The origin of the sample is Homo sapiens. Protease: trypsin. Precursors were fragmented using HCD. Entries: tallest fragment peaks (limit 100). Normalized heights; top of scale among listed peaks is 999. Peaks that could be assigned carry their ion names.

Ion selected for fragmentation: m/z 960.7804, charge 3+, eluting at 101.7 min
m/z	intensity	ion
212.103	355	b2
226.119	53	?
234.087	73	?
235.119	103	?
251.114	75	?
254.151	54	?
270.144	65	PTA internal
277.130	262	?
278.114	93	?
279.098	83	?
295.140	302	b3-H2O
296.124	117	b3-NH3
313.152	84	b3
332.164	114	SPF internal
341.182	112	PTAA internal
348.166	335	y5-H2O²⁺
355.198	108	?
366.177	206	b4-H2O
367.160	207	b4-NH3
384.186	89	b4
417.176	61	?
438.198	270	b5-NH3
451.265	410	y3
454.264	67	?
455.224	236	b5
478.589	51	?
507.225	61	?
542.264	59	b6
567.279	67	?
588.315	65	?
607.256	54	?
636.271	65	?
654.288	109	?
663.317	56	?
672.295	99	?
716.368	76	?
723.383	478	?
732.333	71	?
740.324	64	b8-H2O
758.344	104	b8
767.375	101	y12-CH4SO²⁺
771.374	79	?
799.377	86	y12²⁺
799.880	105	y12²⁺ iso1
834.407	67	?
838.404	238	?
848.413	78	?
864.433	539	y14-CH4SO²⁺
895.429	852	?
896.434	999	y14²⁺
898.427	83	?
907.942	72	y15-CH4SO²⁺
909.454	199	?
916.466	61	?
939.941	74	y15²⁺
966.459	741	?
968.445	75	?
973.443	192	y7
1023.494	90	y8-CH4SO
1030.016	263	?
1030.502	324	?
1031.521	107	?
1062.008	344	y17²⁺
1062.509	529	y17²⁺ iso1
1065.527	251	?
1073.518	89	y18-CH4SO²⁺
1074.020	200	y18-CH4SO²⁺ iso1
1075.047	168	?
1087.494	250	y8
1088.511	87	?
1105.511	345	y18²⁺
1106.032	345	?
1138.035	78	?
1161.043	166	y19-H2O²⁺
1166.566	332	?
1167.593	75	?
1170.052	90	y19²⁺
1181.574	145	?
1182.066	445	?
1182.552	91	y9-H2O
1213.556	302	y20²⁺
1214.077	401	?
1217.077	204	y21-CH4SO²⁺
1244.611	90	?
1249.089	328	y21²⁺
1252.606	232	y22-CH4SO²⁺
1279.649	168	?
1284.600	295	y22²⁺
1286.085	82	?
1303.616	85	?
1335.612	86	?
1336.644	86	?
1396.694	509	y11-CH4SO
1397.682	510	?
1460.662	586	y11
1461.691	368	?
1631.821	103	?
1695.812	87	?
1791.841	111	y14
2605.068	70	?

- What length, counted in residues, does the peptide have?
  25 residues.

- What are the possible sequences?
  NPTAASESPFSPPHPYINPYM[+15.9949]DYIR
Posterior probability: 0.99

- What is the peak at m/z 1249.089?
  m/z 1249.089 corresponds to y21²⁺, i.e. the last 21 residues (ASESPFSPPHPYINPYMDYIR), charge 2+.